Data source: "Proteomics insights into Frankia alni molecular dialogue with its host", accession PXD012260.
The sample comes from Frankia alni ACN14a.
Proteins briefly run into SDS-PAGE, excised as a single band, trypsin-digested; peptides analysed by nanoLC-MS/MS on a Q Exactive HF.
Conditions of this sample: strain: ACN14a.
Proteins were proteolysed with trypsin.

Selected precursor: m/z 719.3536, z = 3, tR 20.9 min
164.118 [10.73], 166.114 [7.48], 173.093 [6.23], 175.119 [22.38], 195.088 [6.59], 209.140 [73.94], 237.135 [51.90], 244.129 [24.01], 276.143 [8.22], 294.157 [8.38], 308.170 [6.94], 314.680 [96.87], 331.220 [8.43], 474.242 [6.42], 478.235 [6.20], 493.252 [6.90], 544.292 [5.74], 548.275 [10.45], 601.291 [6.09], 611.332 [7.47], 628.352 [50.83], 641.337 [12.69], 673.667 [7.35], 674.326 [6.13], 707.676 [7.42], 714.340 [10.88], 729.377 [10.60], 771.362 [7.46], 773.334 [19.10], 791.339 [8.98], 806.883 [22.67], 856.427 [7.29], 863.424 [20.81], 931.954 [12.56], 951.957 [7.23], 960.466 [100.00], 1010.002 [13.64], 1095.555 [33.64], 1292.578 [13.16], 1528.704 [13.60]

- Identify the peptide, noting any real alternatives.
  HVGHLANPELEESDPAERR - firm

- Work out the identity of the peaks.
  {"y2 2+": 166.114, "y1": 175.119, "internal GH": 195.088, "a2": 209.140, "b2": 237.135, "b3-H2O": 276.143, "b3": 294.157, "b6 2+": 308.170, "y5 2+": 314.680, "y2": 331.220, "y10 2+": 601.291, "y5-NH3": 611.332, "y5": 628.352, "y18 3+": 673.667, "y12 2+": 714.340, "b7": 729.377, "y13 2+": 771.362, "y14 2+": 806.883, "y15 2+": 863.424, "y16 2+": 931.954, "y17-NH3 2+": 951.957, "y17 2+": 960.466, "y18 2+": 1010.002, "b14": 1528.704}